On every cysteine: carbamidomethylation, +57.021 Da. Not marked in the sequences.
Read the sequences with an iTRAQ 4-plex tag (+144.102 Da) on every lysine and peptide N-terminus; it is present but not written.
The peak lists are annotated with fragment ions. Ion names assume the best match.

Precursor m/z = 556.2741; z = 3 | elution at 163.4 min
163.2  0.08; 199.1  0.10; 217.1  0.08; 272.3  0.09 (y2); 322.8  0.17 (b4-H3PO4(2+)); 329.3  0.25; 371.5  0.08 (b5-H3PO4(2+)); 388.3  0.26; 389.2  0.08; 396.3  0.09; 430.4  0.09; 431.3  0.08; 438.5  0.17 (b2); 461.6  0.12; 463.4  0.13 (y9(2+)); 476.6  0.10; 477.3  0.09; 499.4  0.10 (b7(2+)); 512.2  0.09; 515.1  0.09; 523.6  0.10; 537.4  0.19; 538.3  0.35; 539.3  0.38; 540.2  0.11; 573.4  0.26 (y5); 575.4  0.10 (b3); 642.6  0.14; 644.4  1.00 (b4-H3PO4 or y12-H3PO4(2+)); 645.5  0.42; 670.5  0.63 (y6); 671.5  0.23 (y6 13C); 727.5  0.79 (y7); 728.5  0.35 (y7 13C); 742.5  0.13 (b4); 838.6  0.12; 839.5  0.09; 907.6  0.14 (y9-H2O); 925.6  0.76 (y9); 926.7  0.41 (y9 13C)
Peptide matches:
1. HRHS[Phospho]PTGPPGFPR - 99%
Modified residues: phosphorylation on S4; Formula: C68[13C]3H108N24[15N]O20P; Share of listed intensity explained: 61%; Protein: RNA-binding protein 10 (RBM10, P98175); Precursor neutral mass: 1665.800 Da

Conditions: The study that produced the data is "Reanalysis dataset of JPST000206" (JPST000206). Sample species: Homo sapiens. The sample: strain: HCT116; material: cells; extract: IMAC phosphopeptide enrichment; itraq mix: metastatic clone (116, 117) and non-metastatic parent clone (114, 115). The digest was prepared with trypsin. The measurements were made on LTQ Orbitrap Velos. The fragment scans are low resolution (about ±0.5 m/z).